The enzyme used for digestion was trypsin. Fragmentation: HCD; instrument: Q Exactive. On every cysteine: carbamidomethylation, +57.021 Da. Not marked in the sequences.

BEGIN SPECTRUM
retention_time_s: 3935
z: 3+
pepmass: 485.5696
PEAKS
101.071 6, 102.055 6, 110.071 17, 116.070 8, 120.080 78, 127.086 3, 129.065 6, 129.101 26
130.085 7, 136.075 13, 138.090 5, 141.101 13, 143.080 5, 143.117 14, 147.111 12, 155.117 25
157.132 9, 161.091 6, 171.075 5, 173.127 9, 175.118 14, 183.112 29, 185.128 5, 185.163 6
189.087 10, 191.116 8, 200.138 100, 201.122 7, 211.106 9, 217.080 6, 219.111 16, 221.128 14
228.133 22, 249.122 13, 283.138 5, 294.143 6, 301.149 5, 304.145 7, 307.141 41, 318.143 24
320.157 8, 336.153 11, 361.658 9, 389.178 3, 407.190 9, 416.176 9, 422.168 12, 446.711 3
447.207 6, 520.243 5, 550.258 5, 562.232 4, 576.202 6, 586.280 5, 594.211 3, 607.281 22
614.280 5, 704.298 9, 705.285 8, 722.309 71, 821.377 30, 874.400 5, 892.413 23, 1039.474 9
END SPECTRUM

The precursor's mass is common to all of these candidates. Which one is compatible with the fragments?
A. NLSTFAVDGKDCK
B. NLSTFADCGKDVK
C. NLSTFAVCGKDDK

Which one? A, NLSTFAVDGKDCK. b and y ions with a match: 15 for A, 8 for B and 11 for C.

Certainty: 0.99
Ions assigned:
immonium F	120.080
y1-H2O	129.101
y1-NH3	130.085
y1	147.111
ST-CO internal	161.091
ST-H2O internal	171.075
LS-CO internal	173.127
LS-H2O internal	183.112
ST internal	189.087
FA-CO internal	191.116
a2	200.138
LS internal	201.122
b2-NH3	211.106
FA internal	219.111
TF-CO internal	221.128
b2	228.133
TF internal	249.122
DGK internal	301.149
y5²⁺	304.145
y2	307.141
STF-H2O internal	318.143
TFA internal	320.157
STF internal	336.153
y6²⁺	361.658
STFA internal	407.190
DGKD internal	416.176
y3	422.168
y8²⁺	446.711
y9²⁺	520.243
y4	550.258
y5	607.281
y11²⁺	614.280
y6-H2O	704.298
y6-NH3	705.285
y6	722.309
y7	821.377
y8-H2O	874.400
y8	892.413
y9	1039.474